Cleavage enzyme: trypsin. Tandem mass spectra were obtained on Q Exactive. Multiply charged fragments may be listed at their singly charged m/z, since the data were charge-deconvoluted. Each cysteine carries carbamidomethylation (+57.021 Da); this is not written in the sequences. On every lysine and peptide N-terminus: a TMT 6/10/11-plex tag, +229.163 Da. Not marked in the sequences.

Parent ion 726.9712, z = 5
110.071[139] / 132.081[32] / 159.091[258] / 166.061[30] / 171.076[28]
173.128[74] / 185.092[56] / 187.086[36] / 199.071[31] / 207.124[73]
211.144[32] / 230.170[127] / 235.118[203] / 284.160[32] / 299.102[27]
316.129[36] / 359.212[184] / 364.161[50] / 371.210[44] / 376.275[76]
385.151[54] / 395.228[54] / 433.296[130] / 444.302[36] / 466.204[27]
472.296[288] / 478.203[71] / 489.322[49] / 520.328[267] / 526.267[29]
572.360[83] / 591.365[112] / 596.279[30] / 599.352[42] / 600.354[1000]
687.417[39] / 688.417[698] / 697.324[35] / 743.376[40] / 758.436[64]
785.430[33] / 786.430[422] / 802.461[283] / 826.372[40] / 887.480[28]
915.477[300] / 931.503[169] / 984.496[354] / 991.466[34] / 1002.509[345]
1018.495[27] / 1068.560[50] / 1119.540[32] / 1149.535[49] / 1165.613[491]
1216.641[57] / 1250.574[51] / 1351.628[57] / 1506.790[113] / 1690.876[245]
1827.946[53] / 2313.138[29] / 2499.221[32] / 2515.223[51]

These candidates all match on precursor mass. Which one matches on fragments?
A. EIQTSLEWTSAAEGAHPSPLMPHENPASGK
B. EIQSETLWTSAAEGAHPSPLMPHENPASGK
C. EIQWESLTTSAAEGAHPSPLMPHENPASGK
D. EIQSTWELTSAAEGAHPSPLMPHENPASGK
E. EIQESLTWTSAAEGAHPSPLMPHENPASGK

Choice C (EIQWESLTTSAAEGAHPSPLMPHENPASGK). The b and y ions that match come to 16 for A, 16 for B, 19 for C, 16 for D and 16 for E.

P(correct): 0.99
Assigned peaks: 110.071: imm(H); 159.091: imm(W); 185.092: internal PS; 207.124: internal HP-CO; 211.144: internal PL; 230.170: intact tag; 235.118: internal HP; 316.129: internal WE; 359.212: b1; 364.161: internal PHE; 376.275: y1; 395.228: internal PSPL; 433.296: y2; 444.302: a2; 472.296: b2; 478.203: internal PHEN; 520.328: y3; 526.267: y8-NH3++; 572.360: a3; 591.365: y4; 600.354: b3; 688.417: y5; 758.436: a4; 785.430: y6-NH3; 786.430: b4; 802.461: y6; 887.480: a5; 915.477: b5; 931.503: y7; 984.496: b6-H2O; 1002.509: b6; 1068.560: y8; 1165.613: y9; 1216.641: b8; 1506.790: y12; 1690.876: y14; 1827.946: y15; 2499.221: y23-NH3